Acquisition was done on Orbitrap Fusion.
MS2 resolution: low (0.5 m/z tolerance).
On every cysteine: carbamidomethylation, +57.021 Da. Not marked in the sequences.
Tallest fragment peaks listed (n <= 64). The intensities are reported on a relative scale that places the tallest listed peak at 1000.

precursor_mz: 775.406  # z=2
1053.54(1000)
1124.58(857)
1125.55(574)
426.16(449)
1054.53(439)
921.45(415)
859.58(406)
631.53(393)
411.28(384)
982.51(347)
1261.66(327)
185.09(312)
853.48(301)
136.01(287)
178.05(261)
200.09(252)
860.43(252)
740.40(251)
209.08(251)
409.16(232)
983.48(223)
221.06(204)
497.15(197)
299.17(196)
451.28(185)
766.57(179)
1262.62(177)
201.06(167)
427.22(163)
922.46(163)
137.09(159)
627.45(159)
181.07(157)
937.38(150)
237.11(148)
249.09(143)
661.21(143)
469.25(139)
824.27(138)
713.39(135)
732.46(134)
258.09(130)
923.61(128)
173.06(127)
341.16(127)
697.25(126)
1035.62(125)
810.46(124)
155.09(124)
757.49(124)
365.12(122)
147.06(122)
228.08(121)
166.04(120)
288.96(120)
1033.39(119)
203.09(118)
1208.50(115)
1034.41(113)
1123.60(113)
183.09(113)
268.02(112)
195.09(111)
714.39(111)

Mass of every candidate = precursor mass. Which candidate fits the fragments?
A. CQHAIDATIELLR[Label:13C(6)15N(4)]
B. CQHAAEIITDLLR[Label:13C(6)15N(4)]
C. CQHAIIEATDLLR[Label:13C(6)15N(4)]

B (CQHAAEIITDLLR[Label:13C(6)15N(4)]).

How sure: 99%
Annotation: 185.09 [y1], 288.96 [b2], 409.16 [b3-NH3], 411.28 [y3], 426.16 [b3], 427.22 [b3 isotope], 497.15 [b4], 627.45 [y5], 631.53 [y11^2], 697.25 [b6], 740.40 [y6], 766.57 [precursor-H2O^2], 853.48 [y7], 982.51 [y8], 983.48 [y8 isotope], 1053.54 [y9], 1054.53 [y9 isotope], 1124.58 [y10], 1125.55 [y10 isotope], 1261.66 [y11], 1262.62 [y11 isotope]